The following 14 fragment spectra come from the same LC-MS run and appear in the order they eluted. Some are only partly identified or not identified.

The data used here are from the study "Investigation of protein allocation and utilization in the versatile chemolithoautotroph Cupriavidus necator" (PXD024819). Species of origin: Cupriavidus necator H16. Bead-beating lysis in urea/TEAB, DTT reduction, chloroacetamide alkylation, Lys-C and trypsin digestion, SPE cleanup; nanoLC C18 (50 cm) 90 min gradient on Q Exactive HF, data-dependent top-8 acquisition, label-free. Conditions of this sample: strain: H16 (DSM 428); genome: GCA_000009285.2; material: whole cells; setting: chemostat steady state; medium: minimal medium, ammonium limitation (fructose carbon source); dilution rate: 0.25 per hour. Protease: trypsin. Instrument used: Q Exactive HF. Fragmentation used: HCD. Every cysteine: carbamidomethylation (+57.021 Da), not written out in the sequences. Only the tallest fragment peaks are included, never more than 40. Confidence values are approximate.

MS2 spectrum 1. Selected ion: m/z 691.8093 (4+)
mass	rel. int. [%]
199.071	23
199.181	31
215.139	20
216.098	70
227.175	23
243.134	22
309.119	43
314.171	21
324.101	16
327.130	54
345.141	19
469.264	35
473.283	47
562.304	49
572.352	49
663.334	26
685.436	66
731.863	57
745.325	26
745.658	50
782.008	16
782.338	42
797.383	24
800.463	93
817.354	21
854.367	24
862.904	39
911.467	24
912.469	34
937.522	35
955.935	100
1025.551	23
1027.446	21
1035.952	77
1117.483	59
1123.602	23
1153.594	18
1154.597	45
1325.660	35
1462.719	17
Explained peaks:
* 955.935 = y16^2
* 800.463 = y7
* 1035.952 = y17^2
* 216.098 = internal SQ
* 685.436 = y6
* 1117.483 = y18^2
* 731.863 = y12^2
* 327.130 = internal ESQ-18
* 745.658 = y18^3 isotope
* 572.352 = y5
* 562.304 = y9^2
* 473.283 = y4
* 862.904 = y14^2
* 1325.660 = y11
* 937.522 = y8
* 469.264 = y8^2
* 663.334 = y11^2
* 745.325 = y18^3
* 797.383 = y13^2
* 1123.602 = y9
* 243.134 = internal LE
* 314.171 = b3
* 1027.446 = y17-17^2
* 215.139 = internal LE-28
* 345.141 = internal ESQ
* 1462.719 = y12
* 324.101 = internal YC
Interpretation: ALESQYCGEMMHSDWHDLVANIR picked at isotope +2 (prob. 99%)
Chemical formula: C117H176N34O38S3
Share of listed intensity explained: 76%
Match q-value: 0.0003
Protein's organism: Cupriavidus necator

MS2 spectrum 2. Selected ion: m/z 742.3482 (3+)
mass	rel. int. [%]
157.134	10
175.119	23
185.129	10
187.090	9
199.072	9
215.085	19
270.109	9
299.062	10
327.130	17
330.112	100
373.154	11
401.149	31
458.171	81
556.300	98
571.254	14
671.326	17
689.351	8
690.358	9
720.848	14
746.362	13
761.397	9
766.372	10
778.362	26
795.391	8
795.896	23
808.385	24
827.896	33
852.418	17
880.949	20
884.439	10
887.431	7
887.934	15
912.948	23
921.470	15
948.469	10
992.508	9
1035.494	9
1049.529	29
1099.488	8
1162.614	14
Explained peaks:
* 330.112 = b3
* 556.300 = y4
* 458.171 = b5
* 827.896 = y14^2
* 401.149 = b4
* 1049.529 = y9
* 778.362 = y13^2
* 808.385 = y6
* 175.119 = y1
* 912.948 = y16^2
* 795.896 = y14-64^2
* 880.949 = y16-64^2
* 215.085 = b2
* 671.326 = y5
* 921.470 = y7
* 720.848 = y12^2
* 1162.614 = y10
* 571.254 = b6
* 746.362 = y13-64^2
* 373.154 = a4
* 948.469 = y17^2
* 157.134 = internal AL-28
* 185.129 = internal AL
* 884.439 = y15^2
* 187.090 = a2
* 992.508 = y8
Interpretation: [Delta:H(2)C(2)]-MGDAGLVDMM[Oxidation]LGALHDPFHR (prob. 45%); or [Delta:H(2)C(2)]-MGDAGLVDM[Oxidation]MLGALHDPFHR (prob. 40%)
Same sequence; the site is what is uncertain.
Protein's organism: Cupriavidus necator

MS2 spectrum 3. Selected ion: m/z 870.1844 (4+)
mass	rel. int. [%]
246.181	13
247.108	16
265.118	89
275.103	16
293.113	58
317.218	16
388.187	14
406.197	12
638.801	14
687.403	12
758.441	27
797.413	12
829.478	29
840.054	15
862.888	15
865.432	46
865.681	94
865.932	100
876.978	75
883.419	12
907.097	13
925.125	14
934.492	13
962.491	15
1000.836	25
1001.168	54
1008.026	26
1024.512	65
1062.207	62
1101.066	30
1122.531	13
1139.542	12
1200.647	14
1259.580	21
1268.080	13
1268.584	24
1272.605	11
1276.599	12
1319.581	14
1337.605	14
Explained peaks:
* 865.932 = p-17^4 isotope
* 865.681 = p-17^4
* 265.118 = a2
* 876.978 = y16^2
* 1024.512 = y26^3
* 1062.207 = y27^3
* 293.113 = b2
* 1001.168 = y25^3 isotope
* 865.432 = p-18^4
* 1101.066 = y19^2
* 829.478 = y8
* 758.441 = y7
* 1008.026 = y18^2
* 1000.836 = y25^3
* 1268.584 = b20^2 isotope
* 1259.580 = b10-17
* 275.103 = b2-18
* 317.218 = y3
* 862.888 = b13^2
* 962.491 = y24^3
* 1200.647 = y11
* 388.187 = b3-18
* 638.801 = b10^2
* 907.097 = b22^3
* 1268.080 = b20^2
* 934.492 = y17^2
* 246.181 = y2
* 406.197 = b3
* 1139.542 = b9
* 883.419 = b21^3
* 687.403 = y6
* 1276.599 = b10
Interpretation: EYLADIDRYHWFDIRPADEELAAQLEAVK picked at isotope +1 (prob. 99%)
Chemical formula: C158H234N40O49
Share of listed intensity explained: 90%
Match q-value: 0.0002
Protein's organism: Cupriavidus necator

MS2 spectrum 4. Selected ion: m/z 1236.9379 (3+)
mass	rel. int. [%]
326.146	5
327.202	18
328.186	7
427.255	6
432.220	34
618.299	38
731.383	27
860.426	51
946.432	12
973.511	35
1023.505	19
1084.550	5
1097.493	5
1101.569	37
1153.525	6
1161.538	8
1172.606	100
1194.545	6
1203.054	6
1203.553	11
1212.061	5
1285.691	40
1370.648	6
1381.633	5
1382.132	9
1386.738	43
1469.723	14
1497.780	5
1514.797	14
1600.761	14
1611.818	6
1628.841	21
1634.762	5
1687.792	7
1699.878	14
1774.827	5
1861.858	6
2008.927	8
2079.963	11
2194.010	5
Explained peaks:
* 1172.606 = y9
* 860.426 = y6
* 1386.738 = y11
* 1285.691 = y10
* 618.299 = y4
* 1101.569 = y8
* 973.511 = y7
* 432.220 = y3
* 731.383 = y5
* 1628.841 = y13
* 1023.505 = b10
* 327.202 = b3
* 1469.723 = b14
* 1699.878 = y14
* 1514.797 = y12
* 1600.761 = b15
* 2079.963 = b20
* 1203.553 = b23-17^2
* 2008.927 = b19
* 1161.538 = b22^2
* 1687.792 = b16
* 1203.054 = b23-18^2
* 1370.648 = b13
* 1861.858 = b18
* 1611.818 = y13-17
* 1084.550 = y8-17
* 1634.762 = y29^2
* 1497.780 = y12-17
* 2194.010 = b21
* 1212.061 = b23^2
* 1774.827 = b17
Interpretation: LVNLGCATGHPSYVMSSSFANQTIAQIELWQER picked at isotope +1 (prob. 99%)
Chemical formula: C162H251N45O51S2
Share of listed intensity explained: 91%
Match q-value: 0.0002
Protein's organism: Cupriavidus necator

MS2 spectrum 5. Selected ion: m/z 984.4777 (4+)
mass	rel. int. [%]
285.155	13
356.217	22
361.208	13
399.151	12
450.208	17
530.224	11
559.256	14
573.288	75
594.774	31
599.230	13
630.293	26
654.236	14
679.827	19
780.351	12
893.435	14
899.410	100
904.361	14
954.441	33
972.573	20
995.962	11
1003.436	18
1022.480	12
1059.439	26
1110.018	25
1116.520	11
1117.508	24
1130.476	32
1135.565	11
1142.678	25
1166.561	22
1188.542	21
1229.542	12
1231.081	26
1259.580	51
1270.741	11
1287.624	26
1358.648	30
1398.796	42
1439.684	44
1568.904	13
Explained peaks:
* 899.410 = y8
* 573.288 = y5
* 1259.580 = b12
* 1439.684 = y13
* 954.441 = b9
* 1130.476 = y10
* 1358.648 = b13
* 1059.439 = y9
* 1231.081 = y22^2
* 1287.624 = y23^2
* 1110.018 = y20^2
* 1117.508 = b10
* 1166.561 = y21^2
* 356.217 = b3
* 1188.542 = b11
* 450.208 = y8^2
* 654.236 = internal PNDPDD
* 361.208 = y3
* 599.230 = internal PDADAE
* 399.151 = internal PDAD
* 1229.542 = y11
* 530.224 = y9^2
* 995.962 = y18^2
Interpretation: LLEPDADAEYAAVIEIDLADVHEPIVACPNDPDDVK picked at isotope +3 (prob. 90%)
Chemical formula: C172H267N41O62S
Share of listed intensity explained: 68%
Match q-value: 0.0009
Protein's organism: Cupriavidus necator

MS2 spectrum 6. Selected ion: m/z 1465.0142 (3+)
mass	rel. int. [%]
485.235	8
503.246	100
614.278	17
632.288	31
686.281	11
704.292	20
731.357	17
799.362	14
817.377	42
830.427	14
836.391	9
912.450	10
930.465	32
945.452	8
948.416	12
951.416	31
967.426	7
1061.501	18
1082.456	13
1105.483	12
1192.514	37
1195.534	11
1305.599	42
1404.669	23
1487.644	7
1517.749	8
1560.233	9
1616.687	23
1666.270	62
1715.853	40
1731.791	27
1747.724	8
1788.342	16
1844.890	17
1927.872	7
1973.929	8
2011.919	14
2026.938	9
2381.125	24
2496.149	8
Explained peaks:
* 503.246 = y5
* 1666.270 = y30^2
* 1305.599 = y12
* 817.377 = b8
* 1715.853 = y16
* 1192.514 = y11
* 930.465 = b9
* 632.288 = y6
* 1731.791 = y31^2
* 2381.125 = y21
* 1404.669 = y13
* 704.292 = b7
* 1061.501 = b10
* 731.357 = y7
* 1844.890 = y17
* 614.278 = y6-18
* 1788.342 = y32^2
* 2011.919 = b19
* 830.427 = y8
* 799.362 = b8-18
* 1105.483 = y10
* 686.281 = b7-18
* 912.450 = b9-18
* 1560.233 = y28^2
* 945.452 = y9
* 2496.149 = y22
* 485.235 = y5-18
* 1517.749 = y14
* 1973.929 = y18
Interpretation: GIEASDMLLMPDSNTAHIDPFYEEPTLVLSCDVVEPSDGK picked at isotope +1 (prob. 99%)
Chemical formula: C190H295N45O68S3
Share of listed intensity explained: 83%
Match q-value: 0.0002
Protein's organism: Cupriavidus necator

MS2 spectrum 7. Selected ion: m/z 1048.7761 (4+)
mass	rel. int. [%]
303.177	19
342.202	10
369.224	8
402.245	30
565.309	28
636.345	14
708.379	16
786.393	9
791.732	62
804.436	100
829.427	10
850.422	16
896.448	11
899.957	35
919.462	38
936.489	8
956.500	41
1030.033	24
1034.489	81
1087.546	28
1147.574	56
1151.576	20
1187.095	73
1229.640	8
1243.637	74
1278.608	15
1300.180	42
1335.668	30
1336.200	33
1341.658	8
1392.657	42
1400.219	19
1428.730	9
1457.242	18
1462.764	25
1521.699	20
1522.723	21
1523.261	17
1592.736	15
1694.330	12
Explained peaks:
* 804.436 = y7
* 1034.489 = y9
* 1243.637 = b22^2
* 1187.095 = b21^2
* 791.732 = b21^3
* 1147.574 = y10
* 1392.657 = y13
* 1300.180 = b23^2
* 956.500 = b17^2
* 919.462 = y8
* 899.957 = b16^2
* 402.245 = y3
* 565.309 = y4
* 1087.546 = b19^2
* 1030.033 = b18^2
* 1151.576 = b20^2
* 1521.699 = y14
* 303.177 = y2
* 1400.219 = b25^2
* 1457.242 = b27^2
* 850.422 = b15^2
* 1278.608 = y11
* 1592.736 = y15
* 636.345 = y5
* 1694.330 = b31^2
* 896.448 = b8
* 829.427 = b22^3
* 1428.730 = b26^2
* 786.393 = b14^2
Interpretation: LRDLPEGDAFSDRVQVLFDQALLAEGGMLDDPAAYVQR picked at isotope +1 (prob. 99%)
Chemical formula: C184H288N50O60S
Share of listed intensity explained: 84%
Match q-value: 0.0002
Protein's organism: Cupriavidus necator

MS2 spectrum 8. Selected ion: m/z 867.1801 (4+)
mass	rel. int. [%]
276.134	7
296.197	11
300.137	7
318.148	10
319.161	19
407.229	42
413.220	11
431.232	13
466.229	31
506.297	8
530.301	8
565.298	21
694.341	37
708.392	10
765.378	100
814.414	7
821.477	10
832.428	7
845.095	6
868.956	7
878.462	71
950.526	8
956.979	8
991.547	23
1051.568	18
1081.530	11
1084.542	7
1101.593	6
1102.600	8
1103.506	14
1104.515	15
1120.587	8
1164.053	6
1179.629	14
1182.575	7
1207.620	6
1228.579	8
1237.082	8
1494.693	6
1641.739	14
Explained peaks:
* 765.378 = y7
* 878.462 = y8
* 694.341 = y6
* 466.229 = y4
* 991.547 = y9
* 565.298 = y5
* 319.161 = y3
* 431.232 = b4
* 413.220 = b4-18
* 318.148 = b3
* 530.301 = b5
* 1237.082 = b23^2
* 1120.587 = y10
* 956.979 = b17^2
* 1228.579 = b23-17^2
* 814.414 = b8-18
* 832.428 = b8
* 300.137 = b3-18
* 1164.053 = b22-17^2
* 1207.620 = y11
Interpretation: VMSLVNSTPEFTEQHLVTN[Deamidated]GASELLAEVFGDK picked at isotope +2 (prob. 90%)
Chemical formula: C152H239N37O53S
Share of listed intensity explained: 64%
Protein's organism: Cupriavidus necator

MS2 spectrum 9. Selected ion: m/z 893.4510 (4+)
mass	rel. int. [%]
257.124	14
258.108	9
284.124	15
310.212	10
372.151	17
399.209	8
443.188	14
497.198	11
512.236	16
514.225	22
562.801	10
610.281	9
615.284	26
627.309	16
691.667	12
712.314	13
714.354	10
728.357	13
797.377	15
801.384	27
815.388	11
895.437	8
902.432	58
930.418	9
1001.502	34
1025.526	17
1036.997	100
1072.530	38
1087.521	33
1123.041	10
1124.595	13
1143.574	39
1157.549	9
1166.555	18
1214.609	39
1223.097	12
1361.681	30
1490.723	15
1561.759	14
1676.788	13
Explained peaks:
* 1036.997 = y20^2
* 902.432 = y8
* 1214.609 = y12
* 1143.574 = y11
* 1072.530 = y10
* 1001.502 = y9
* 1087.521 = y21^2
* 1361.681 = y13
* 801.384 = y7
* 615.284 = y5
* 514.225 = b6
* 1166.555 = y23^2
* 372.151 = b4
* 1025.526 = b11
* 512.236 = internal PADLD
* 627.309 = b7
* 1490.723 = y14
* 797.377 = b9-18
* 284.124 = internal PAD
* 1561.759 = y15
* 257.124 = b3
* 443.188 = b5
* 1124.595 = b12
* 1676.788 = y16
* 728.357 = b8
* 691.667 = y20^3
* 1223.097 = y24^2
* 497.198 = b6-17
* 815.388 = b9
* 310.212 = internal PLV
* 1123.041 = y22^2
* 714.354 = y6
* 1157.549 = y23-18^2
* 258.108 = internal AAD
* 610.281 = b7-17
* 895.437 = y17^2
* 399.209 = y3
Interpretation: NAADAALTSPLVLSATPADLDAEFAAAVTSVSESHR picked at isotope +2 (prob. 99%)
Chemical formula: C153H246N42O56
Share of listed intensity explained: 96%
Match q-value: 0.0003
Protein's organism: Cupriavidus necator

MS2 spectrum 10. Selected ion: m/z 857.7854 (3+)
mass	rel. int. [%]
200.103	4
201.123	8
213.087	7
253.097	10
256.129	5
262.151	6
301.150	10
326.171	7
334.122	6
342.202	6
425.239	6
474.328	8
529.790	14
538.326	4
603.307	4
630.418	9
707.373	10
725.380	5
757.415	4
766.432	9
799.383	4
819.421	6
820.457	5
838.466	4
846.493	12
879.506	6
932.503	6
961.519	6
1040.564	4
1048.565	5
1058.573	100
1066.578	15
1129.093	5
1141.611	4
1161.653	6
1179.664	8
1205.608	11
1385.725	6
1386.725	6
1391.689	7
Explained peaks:
* 1058.573 = y10
* 1066.578 = b11
* 529.790 = y10^2
* 846.493 = y8
* 1205.608 = y11
* 301.150 = b4
* 707.373 = b8-18
* 630.418 = y6
* 201.123 = internal VT
* 474.328 = y4
* 1179.664 = b12
* 213.087 = internal PD
* 1391.689 = y12
* 326.171 = internal PDL
* 342.202 = internal LLD
* 425.239 = internal PDLV
* 1161.653 = b12-18
* 334.122 = internal WM[Oxidation]
* 961.519 = y9
* 725.380 = b8
* 820.457 = b9-18
* 1048.565 = b11-18
* 256.129 = internal GTP
* 603.307 = y11^2
* 200.103 = b3
* 1141.611 = y11-64
* 1040.564 = y10-18
* 538.326 = internal PDLVL
* 838.466 = b9
Interpretation: AAGTPDLVLLDIWM[Oxidation]PDTDGVTLLK picked at isotope +1 (prob. 99%)
Chemical formula: C116H188N26O37S
Share of listed intensity explained: 82%
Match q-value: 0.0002
Protein's organism: Cupriavidus necator

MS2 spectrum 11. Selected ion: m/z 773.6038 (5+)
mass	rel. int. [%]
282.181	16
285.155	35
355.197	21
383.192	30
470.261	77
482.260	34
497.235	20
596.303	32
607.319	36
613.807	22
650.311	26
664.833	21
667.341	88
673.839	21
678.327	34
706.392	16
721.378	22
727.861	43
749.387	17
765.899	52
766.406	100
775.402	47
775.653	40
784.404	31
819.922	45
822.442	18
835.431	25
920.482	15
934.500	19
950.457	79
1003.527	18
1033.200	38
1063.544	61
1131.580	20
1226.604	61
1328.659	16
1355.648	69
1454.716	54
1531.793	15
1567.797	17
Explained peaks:
* 766.406 = b8
* 667.341 = b7
* 950.457 = y8
* 470.261 = y4
* 1355.648 = y11
* 1063.544 = y9
* 1226.604 = y10
* 1454.716 = y12
* 775.402 = y13-18^2
* 819.922 = y14^2
* 727.861 = y12^2
* 1033.200 = y28^3
* 607.319 = y5
* 285.155 = b3
* 678.327 = y11^2
* 482.260 = internal PDGLV
* 784.404 = y13^2
* 383.192 = internal PDGL
* 650.311 = b7-17
* 835.431 = y7
* 613.807 = y10^2
* 355.197 = y3-18
* 497.235 = b5
* 934.500 = b10
* 1567.797 = y13
* 749.387 = b8-17
* 282.181 = internal PAL
* 706.392 = y6
Interpretation: AVNPDGLVPALADGEHVLQQSLAIVEYLDEVHPEPK picked at isotope +1 (prob. 90%)
Chemical formula: C173H272N44O56
Share of listed intensity explained: 80%
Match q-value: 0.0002
Protein's organism: Cupriavidus necator

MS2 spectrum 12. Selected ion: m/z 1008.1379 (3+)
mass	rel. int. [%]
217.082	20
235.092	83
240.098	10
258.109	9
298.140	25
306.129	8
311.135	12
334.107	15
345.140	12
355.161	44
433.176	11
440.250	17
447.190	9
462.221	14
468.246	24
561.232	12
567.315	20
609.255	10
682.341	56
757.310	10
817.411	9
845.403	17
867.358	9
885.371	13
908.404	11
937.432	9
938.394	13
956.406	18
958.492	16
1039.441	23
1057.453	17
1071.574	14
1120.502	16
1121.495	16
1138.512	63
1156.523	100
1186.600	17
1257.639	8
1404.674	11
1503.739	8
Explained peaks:
* 1156.523 = b12
* 235.092 = y2
* 1138.512 = b12-18
* 355.161 = internal PAEG
* 298.140 = internal PAE
* 468.246 = internal PAEGL
* 1039.441 = b11-18
* 567.315 = internal PAEGLV
* 217.082 = y2-18
* 956.406 = b10
* 1057.453 = b11
* 334.107 = internal DAM[Oxidation]
* 462.221 = y5
* 885.371 = b9
* 938.394 = b10-18
* 345.140 = y4-18
* 311.135 = b3-18
* 433.176 = internal DAM[Oxidation]V
* 908.404 = y9
* 240.098 = b2-18
* 757.310 = b8
* 609.255 = y6
* 258.109 = b2
* 867.358 = b9-18
* 447.190 = internal IDAM[Oxidation]
* 306.129 = y3
Interpretation: EQAEGGGQQATVPAEGLVDYLIDAM[Oxidation]VGASE picked at isotope +1 (prob. 90%)
Chemical formula: C127H201N33O50S
Share of listed intensity explained: 73%
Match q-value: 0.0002
Protein's organism: Cupriavidus necator

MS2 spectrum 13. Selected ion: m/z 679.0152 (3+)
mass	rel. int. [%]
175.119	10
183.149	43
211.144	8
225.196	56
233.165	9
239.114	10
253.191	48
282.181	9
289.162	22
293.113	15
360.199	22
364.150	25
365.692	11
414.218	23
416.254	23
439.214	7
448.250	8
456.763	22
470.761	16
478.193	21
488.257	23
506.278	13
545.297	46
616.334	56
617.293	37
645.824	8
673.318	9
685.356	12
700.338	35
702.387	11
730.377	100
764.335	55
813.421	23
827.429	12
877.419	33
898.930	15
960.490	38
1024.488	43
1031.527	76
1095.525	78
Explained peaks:
* 730.377 = b6
* 1095.525 = y10
* 1031.527 = y10-64
* 616.334 = b5
* 225.196 = a2
* 764.335 = y7
* 253.191 = b2
* 545.297 = b4
* 1024.488 = y9
* 183.149 = internal PI-28
* 960.490 = y9-64
* 700.338 = y7-64
* 877.419 = y8
* 364.150 = internal YEA
* 416.254 = b3
* 813.421 = y8-64
* 488.257 = y5
* 360.199 = y4
* 289.162 = y3
* 478.193 = internal YEAN
* 293.113 = internal YE
* 827.429 = b7
* 702.387 = a6
* 175.119 = y1
* 282.181 = internal PIA
* 211.144 = internal PI
* 439.214 = y8^2
Interpretation: [Delta:H(2)C(2)]-LLYEANPIAFLM[Oxidation]EQAGGR (prob. 90%)
Share of listed intensity explained: 83%
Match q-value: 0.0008

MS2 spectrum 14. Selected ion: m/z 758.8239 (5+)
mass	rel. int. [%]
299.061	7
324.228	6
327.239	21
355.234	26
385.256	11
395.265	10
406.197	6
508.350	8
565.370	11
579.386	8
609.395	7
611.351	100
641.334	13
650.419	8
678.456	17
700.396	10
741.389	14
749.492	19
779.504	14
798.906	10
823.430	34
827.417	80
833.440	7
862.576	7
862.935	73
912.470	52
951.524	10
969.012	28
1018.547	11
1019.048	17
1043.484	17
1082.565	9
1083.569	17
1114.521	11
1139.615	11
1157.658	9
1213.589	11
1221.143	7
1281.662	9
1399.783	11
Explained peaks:
* 611.351 = y5
* 827.417 = y15^2
* 862.935 = y16^2
* 912.470 = y17^2
* 823.430 = y7
* 969.012 = y18^2
* 355.234 = b4
* 327.239 = a4
* 749.492 = b8
* 1083.569 = y9 isotope
* 1019.048 = y19^2 isotope
* 678.456 = b7
* 741.389 = y13^2
* 641.334 = y11^2
* 565.370 = b6
* 1018.547 = y19^2
* 1139.615 = y21^2
* 385.256 = y3
* 395.265 = internal PLLA
* 798.906 = y14^2
* 951.524 = y8
* 1082.565 = y9
* 1281.662 = y11
* 508.350 = internal PLLAL
* 1221.143 = y22^2
* 609.395 = internal PLLALT
* 862.576 = b9
* 324.228 = internal PLL
* 406.197 = internal YLE
Interpretation: ALAVPLLALTGLSQYLEVLVAGDSIAQMKPDPEPLR picked at isotope +1 (prob. 99%)
Chemical formula: C172H286N42O51S
Share of listed intensity explained: 85%
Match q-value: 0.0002